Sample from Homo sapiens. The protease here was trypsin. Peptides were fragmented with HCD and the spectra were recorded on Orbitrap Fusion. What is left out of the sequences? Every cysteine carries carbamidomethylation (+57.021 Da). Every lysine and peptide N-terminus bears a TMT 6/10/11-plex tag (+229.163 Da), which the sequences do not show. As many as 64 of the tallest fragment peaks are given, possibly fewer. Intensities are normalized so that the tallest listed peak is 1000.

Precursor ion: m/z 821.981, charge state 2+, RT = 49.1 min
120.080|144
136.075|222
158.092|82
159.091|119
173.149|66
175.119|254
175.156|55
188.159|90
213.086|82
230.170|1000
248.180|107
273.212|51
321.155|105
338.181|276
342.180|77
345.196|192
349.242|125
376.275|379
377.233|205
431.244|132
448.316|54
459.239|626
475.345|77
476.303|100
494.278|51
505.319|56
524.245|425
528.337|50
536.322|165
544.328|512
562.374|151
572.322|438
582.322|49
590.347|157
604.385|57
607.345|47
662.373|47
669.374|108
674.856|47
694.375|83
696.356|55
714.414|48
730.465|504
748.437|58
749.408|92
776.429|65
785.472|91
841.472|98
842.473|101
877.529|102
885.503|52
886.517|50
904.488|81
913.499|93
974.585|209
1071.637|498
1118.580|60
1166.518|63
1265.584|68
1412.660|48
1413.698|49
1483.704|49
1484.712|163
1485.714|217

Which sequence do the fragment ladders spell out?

At charge 2+, a precursor m/z of 821.981 gives a neutral mass of 1641.947 Da.

Take water plus a proton (19.018) as the start and read the y series from the C-terminus:
y1 376.275: +357.257 = K(+229.16)
y2 475.345: +99.070 = V
y3 562.374: +87.029 = S
y5 730.465: +168.091 = a gap consistent with A + P
y6 877.529: +147.064 = F
y7 974.585: +97.056 = P
y8 1071.637: +97.052 = P
Intact peptide (MH+) less the final y ion: 571.32 = an unresolved gap

Here is the b series, read from the N-terminus and starting from a proton (1.007):
b1 345.196: +344.189 = D with the terminal +229.16
b2 459.239: +114.043 = N
b3 572.322: +113.083 = L/I
b4 669.374: +97.052 = P
b6 913.499: +244.125 = a gap consistent with F + P, or L/I + M

That gives DNLPPF(168.091 Da)SVK; these steps do not settle the rest. Any L could be I.

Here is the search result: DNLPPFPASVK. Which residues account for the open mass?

168.091: PA, 168.090 by calculation
Calculated mass 1641.950 Da; observed 1641.947 Da.

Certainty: confident
Fragment assignments: 120.080 imm(F), 230.170 tag ion, 342.180 PPF internal, 345.196 b1, 376.275 y1, 431.244 a2, 459.239 b2, 475.345 y2, 536.322 y8 2+, 544.328 a3, 562.374 y3, 572.322 b3, 669.374 b4, 730.465 y5, 749.408 b5-NH3, 877.529 y6, 885.503 a6, 913.499 b6, 974.585 y7, 1071.637 y8